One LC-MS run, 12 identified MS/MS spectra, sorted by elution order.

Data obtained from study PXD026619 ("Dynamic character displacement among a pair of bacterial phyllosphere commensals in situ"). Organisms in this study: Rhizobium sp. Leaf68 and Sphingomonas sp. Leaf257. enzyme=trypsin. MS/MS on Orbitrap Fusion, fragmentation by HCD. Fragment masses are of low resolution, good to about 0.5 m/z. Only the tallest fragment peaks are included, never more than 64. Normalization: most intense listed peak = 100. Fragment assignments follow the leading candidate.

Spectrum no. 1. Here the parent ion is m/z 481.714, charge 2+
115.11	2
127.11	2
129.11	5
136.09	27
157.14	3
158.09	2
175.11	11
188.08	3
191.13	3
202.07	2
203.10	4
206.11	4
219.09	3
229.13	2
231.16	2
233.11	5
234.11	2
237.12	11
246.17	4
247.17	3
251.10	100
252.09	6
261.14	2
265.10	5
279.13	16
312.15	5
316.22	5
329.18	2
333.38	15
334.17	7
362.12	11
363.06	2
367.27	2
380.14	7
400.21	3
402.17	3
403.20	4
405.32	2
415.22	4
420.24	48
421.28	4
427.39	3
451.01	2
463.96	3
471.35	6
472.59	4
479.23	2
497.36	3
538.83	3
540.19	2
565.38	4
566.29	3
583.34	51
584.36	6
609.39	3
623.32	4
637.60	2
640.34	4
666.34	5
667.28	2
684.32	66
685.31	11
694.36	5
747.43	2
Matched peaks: 175.11 is y1 +R, 246.17 is y2 +A, 333.38 is y3 +S, 420.24 is y4 +S, 583.34 is y5 +Y, 684.32 is y6 +T, 279.13 is b2 +DY, 380.14 is b3 +T, 157.14 is y1-H2O, 229.13 is y2-NH3, 316.22 is y3-NH3, 402.17 is y4-H2O, 403.20 is y4-NH3, 565.38 is y5-H2O, 666.34 is y6-H2O, 261.14 is b2-H2O, 362.12 is b3-H2O, 251.10 is a2, 136.09 is Imm-Y, 363.06 is b3-H2O 13C, 421.28 is y4 13C, 584.36 is y5 13C, 685.31 is y6 13C
Peptide call: DYTYSSAR - 99%

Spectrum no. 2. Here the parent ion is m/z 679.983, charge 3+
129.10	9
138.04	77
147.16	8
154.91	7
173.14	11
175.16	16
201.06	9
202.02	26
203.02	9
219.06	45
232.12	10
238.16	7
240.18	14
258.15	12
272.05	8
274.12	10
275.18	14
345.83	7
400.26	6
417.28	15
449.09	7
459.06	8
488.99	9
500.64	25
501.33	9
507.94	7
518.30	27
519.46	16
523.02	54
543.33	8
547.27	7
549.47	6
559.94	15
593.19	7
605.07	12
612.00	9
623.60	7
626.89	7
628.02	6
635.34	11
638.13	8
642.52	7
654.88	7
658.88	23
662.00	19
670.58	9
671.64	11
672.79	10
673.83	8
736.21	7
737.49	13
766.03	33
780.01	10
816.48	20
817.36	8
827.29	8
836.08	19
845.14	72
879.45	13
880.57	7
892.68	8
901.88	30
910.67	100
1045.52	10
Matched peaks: 147.16 is y1 +K, 275.18 is y2 +Q, 138.04 is y2++, 417.28 is y4 +AA, 449.09 is y13+++, 737.49 is y14++ +E, 766.03 is y15++ +G, 816.48 is y16++ +T, 845.14 is y17++ +G, 910.67 is y18++ +M, 219.06 is b2 +AM(+15.99), 654.88 is b13++, 129.10 is y1-H2O, 258.15 is y2-NH3, 400.26 is y4-NH3, 549.47 is y10-H2O++, 836.08 is y17-H2O++, 201.06 is b2-H2O, 547.27 is b6-H2O
Peptide call: AM(+15.99)MGTGEATGDNRAIEAAQK - 99%

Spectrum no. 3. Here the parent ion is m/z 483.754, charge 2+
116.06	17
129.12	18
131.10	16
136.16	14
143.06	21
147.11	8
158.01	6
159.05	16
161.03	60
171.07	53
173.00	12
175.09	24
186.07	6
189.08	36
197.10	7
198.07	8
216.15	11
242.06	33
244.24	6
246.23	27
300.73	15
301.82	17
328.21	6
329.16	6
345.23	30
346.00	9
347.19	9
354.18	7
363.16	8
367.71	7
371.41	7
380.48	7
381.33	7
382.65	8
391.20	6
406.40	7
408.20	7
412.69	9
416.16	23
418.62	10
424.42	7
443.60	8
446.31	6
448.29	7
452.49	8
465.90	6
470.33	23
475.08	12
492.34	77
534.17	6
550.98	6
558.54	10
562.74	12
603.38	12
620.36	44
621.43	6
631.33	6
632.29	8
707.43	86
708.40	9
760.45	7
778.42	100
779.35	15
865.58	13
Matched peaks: 175.09 is y1 +R, 246.23 is y2 +A, 345.23 is y3 +V, 492.34 is y4 +F, 620.36 is y5 +Q, 707.43 is y6 +S, 354.18 is y6++, 778.42 is y7 +A, 865.58 is y8 +S, 189.08 is b2 +TS, 347.19 is b4 +AS, 158.01 is y1-NH3, 328.21 is y3-NH3, 603.38 is y5-NH3, 760.45 is y7-H2O, 171.07 is b2-H2O, 242.06 is b3-H2O, 329.16 is b4-H2O, 161.03 is a2, 621.43 is y5 13C, 708.40 is y6 13C, 779.35 is y7 13C
Peptide call: TSASQFVAR - 99%

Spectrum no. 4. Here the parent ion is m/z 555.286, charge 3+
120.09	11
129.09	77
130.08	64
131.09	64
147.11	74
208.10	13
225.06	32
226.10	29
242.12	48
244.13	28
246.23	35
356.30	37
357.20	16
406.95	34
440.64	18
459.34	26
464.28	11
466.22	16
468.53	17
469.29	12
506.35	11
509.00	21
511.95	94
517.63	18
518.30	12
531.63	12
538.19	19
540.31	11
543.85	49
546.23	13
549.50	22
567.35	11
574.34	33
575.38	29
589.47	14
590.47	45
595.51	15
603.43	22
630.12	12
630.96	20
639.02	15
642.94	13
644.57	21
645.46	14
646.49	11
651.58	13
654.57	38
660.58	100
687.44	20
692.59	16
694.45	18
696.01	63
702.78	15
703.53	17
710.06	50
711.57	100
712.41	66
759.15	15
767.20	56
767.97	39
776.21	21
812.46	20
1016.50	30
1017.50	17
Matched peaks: 147.11 is y1 +K, 246.23 is y2 +V, 459.34 is y4 +NV, 574.34 is y5 +D, 356.30 is y6++ +H, 812.46 is y7 +T, 406.95 is y7++, 1016.50 is y9 +GF, 509.00 is y9++, 590.47 is y10++ +Y, 654.57 is y11++ +K, 776.21 is y13++ +QD, 242.12 is b2 +LQ, 546.23 is b9++, 603.43 is b10++ +D, 660.58 is b11++ +N, 710.06 is b12++ +V, 129.09 is y1-H2O, 687.44 is b6-H2O, 711.57 is y6 or y12++, 549.50 is parent-H2O+++, 120.09 is Imm-F, 1017.50 is y9 13C
Peptide call: LQDKYGFTHDNVVK - 99%

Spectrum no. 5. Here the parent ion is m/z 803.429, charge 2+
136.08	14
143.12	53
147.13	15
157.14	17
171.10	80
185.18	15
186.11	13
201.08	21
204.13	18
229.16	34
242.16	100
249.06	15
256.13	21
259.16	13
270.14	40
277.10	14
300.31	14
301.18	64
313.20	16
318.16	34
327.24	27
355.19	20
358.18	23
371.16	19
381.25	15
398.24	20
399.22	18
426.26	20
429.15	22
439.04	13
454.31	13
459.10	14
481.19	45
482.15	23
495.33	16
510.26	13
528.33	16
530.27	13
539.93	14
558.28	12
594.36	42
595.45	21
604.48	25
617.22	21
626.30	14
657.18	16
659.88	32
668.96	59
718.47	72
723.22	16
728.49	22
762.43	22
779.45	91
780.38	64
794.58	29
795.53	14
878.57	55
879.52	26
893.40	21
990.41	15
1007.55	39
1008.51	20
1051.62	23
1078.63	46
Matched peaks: 147.13 is y1 +K, 204.13 is y2 +G, 318.16 is y3 +N, 481.19 is y4 +Y, 594.36 is y5 +I, 779.45 is y7 +GK, 878.57 is y8 +V, 1007.55 is y9 +E, 1078.63 is y10 +A, 539.93 is y10++, 604.48 is y11++ +E, 668.96 is y12++ +E, 718.47 is y13++ +V, 171.10 is b2 +GI, 270.14 is b3 +V, 399.22 is b4 +E, 528.33 is b5 +E, 301.18 is y3-NH3, 762.43 is y7-NH3, 381.25 is b4-H2O, 510.26 is b5-H2O, 143.12 is a2, 242.16 is a3, 371.16 is a4, 794.58 is parent-H2O++, 136.08 is Imm-Y, 595.45 is y5 13C, 879.52 is y8 13C, 1008.51 is y9 13C
Peptide call: GIVEEAEVGKIYNGK - 99%

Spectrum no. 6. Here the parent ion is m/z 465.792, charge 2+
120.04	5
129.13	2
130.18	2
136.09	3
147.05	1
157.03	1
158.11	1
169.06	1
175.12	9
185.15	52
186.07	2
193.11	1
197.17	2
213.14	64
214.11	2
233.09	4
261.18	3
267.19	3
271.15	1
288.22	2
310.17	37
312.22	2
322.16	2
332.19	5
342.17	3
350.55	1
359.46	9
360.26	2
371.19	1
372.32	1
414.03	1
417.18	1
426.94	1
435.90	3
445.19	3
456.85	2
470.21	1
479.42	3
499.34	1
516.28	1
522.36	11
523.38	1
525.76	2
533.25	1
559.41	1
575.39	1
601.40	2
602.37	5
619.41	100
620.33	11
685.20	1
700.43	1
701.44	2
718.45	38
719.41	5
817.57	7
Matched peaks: 175.12 is y1 +R, 522.36 is y4 +YAL, 619.41 is y5 +P, 310.17 is y5++, 718.45 is y6 +V, 817.57 is y7 +V, 213.14 is b2 +IV, 342.17 is y3-NH3, 602.37 is y5-NH3, 185.15 is a2, 359.46 is y3 or y6++, 136.09 is Imm-Y, 523.38 is y4 13C, 620.33 is y5 13C, 719.41 is y6 13C
Peptide call: IVVPYALR - 99%

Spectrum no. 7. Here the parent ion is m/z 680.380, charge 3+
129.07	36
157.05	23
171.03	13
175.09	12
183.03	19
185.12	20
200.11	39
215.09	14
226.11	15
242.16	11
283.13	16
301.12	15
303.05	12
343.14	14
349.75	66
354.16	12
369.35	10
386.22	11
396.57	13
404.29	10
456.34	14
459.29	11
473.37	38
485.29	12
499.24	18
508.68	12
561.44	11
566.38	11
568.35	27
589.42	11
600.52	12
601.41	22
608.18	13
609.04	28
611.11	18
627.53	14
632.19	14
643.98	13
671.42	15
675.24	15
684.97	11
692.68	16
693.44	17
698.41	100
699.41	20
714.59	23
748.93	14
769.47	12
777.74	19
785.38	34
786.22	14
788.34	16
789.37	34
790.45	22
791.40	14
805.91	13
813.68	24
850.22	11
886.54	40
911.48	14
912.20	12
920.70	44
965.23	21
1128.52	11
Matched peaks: 175.09 is y1 +R, 473.37 is y5, 601.41 is y6 +Q, 698.41 is y7 +P, 349.75 is y7++, 785.38 is y8 +S, 886.54 is y9 +T, 813.68 is y16++, 920.70 is y18++ +TL, 200.11 is b2 +AQ, 301.12 is b3 +T, 485.29 is b5 +LA, 911.48 is b9, 671.42 is b13++, 283.13 is b3-H2O, 568.35 is b11-H2O++, 456.34 is y5-NH3 or b9++, 699.41 is y7 13C, 786.22 is y8 13C
Peptide call: AQTLAGIKQELTSPQGLAGR - 99%

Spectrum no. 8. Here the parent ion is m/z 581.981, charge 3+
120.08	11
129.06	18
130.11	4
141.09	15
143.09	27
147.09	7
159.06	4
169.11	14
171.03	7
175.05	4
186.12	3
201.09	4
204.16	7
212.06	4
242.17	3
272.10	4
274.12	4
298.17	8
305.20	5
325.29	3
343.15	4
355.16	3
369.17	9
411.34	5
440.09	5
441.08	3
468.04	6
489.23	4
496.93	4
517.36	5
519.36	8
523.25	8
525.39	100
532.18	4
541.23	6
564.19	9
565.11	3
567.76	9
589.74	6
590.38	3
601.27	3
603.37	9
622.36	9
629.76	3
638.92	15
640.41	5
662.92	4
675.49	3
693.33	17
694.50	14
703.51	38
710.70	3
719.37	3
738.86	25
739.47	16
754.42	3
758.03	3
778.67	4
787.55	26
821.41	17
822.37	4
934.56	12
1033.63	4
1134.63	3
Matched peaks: 147.09 is y1 +K, 204.16 is y2 +G, 305.20 is y3 +T, 564.19 is y6 +GMA, 693.33 is y7 +E, 821.41 is y8 +K, 411.34 is y8++, 934.56 is y9 +L, 1134.63 is y11 +TV, 567.76 is y11++, 603.37 is y12++ +A, 638.92 is y13++ +A, 703.51 is y14++ +E, 738.86 is y15++ +A, 787.55 is y16++ +P, 525.39 is y16+++, 171.03 is b2 +GL, 129.06 is y1-H2O, 186.12 is y2-H2O, 489.23 is y5-H2O, 143.09 is a2, 565.11 is y6 13C, 822.37 is y8 13C
Peptide call: GLPAEAATVLKEGMATGK - 99%

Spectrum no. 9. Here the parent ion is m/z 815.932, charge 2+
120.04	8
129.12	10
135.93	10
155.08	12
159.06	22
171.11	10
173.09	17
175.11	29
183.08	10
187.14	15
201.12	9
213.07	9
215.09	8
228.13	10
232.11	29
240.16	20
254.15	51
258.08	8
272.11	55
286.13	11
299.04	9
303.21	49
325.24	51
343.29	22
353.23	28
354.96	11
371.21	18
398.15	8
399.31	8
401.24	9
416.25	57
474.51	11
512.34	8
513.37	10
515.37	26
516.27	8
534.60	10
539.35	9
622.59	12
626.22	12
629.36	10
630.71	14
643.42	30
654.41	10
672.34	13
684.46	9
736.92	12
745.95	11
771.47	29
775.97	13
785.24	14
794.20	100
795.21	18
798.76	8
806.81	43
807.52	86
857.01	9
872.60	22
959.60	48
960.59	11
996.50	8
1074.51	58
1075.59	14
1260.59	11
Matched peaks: 175.11 is y1 +R, 232.11 is y2 +G, 303.21 is y3 +A, 416.25 is y4 +L, 515.37 is y5 +V, 643.42 is y6 +Q, 771.47 is y7 +Q, 872.60 is y8 +T, 959.60 is y9 +S, 1074.51 is y10 +D, 1260.59 is y11 +W, 171.11 is b2 +IG, 272.11 is b3 +T, 371.21 is b4 +V, 672.34 is b6 +WD, 215.09 is y2-NH3, 286.13 is y3-NH3, 398.15 is y4-H2O, 254.15 is b3-H2O, 353.23 is b4-H2O, 539.35 is b5-H2O, 654.41 is b6-H2O, 343.29 is a4, 806.81 is parent-H2O++, 159.06 is Imm-W, 516.27 is y5 13C, 960.59 is y9 13C, 1075.59 is y10 13C
Peptide call: IGTVWDSTQQVLAGR - 99%

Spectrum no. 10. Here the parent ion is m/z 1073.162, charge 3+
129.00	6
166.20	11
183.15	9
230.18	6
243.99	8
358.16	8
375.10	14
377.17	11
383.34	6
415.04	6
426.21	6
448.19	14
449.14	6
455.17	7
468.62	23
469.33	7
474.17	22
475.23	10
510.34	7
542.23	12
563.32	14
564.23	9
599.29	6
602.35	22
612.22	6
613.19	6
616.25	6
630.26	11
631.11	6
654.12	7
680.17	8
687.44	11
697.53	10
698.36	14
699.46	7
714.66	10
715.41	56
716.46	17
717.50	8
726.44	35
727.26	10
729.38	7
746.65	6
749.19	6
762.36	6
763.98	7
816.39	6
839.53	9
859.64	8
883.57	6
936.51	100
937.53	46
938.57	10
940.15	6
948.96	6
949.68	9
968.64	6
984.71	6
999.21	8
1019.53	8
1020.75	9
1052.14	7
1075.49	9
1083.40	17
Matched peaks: 377.17 is y3 +AMR, 448.19 is y4 +A, 563.32 is y5 +D, 726.44 is y6 +Y, 839.53 is y7 +I, 936.51 is y8 +P, 1083.40 is y9 +M(+15.99), 542.23 is y9++, 616.25 is b5, 715.41 is b6 +V, 358.16 is b6++, 968.64 is b9 +PGV, 599.29 is b5-NH3, 697.53 is b6-H2O, 698.36 is b6-NH3, 687.44 is a6, 449.14 is y4 13C, 699.46 is b6-NH3 13C, 716.46 is b6 13C, 727.26 is y6 13C, 937.53 is y8 13C
Peptide call: IKNEMVPGVEGGMTQYDGEVM(+15.99)PIYDAAMR - 90%

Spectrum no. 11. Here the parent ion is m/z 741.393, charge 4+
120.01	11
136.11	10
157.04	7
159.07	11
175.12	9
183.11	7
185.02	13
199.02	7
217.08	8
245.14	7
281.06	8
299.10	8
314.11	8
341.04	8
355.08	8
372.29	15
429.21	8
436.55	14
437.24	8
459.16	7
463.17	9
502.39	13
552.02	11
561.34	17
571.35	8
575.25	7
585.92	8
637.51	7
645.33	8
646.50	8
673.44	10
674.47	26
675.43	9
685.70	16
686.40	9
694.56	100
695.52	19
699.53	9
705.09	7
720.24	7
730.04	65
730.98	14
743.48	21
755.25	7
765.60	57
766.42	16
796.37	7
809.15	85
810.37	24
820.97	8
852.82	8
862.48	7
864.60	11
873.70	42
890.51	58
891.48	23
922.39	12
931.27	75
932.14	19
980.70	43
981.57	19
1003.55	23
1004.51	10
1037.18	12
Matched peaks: 175.12 is y1 +R, 637.51 is y4 +LWY, 694.56 is y11++, 730.04 is y12++ +A, 765.60 is y13++ +A, 809.15 is y14++ +S, 873.70 is y15++ +E, 931.27 is y16++ +D, 980.70 is y17++ +V, 1037.18 is y18++ +I, 561.34 is b5, 674.47 is b6 +L, 890.51 is b8 +SE, 1003.55 is b9 +I, 502.39 is b9++, 552.02 is b10++ +V, 157.04 is y1-H2O, 864.60 is y15-H2O++, 743.48 is b7-H2O, 862.48 is a8, 136.11 is Imm-Y, 159.07 is Imm-W, 675.43 is b6 13C, 891.48 is b8 13C, 1004.51 is b9 13C
Peptide call: RYAVALSEIVDESAAPPARDTLLWYR - 99%

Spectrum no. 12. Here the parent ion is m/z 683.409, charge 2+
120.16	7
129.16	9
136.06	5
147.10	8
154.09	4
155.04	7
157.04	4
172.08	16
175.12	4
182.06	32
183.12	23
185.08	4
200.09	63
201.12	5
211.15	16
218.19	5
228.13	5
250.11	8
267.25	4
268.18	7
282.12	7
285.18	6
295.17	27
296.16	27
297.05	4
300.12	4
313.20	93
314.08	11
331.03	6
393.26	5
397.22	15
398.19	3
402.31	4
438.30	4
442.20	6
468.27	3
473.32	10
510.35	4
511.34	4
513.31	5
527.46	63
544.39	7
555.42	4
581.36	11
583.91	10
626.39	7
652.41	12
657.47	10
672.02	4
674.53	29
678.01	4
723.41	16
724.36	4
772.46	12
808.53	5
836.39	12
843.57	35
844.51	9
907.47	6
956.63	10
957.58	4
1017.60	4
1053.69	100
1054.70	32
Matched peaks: 147.10 is y1 +K, 218.19 is y2 +A, 402.31 is y4 +AL, 473.32 is y5 +A, 544.39 is y6 +A, 657.47 is y7 +L, 772.46 is y8 +D, 843.57 is y9 +A, 956.63 is y10 +L, 1053.69 is y11 +P, 527.46 is y11++, 583.91 is y12++ +I, 200.09 is b2 +QA, 313.20 is b3 +I, 129.16 is y1-H2O, 182.06 is b2-H2O, 295.17 is b3-H2O, 393.26 is b4-NH3, 1017.60 is b11-H2O, 172.08 is a2, 285.18 is a3, 674.53 is parent-H2O++, 844.51 is y9 13C, 957.58 is y10 13C, 1054.70 is y11 13C
Peptide call: QAIPLADLAAALAK - 99%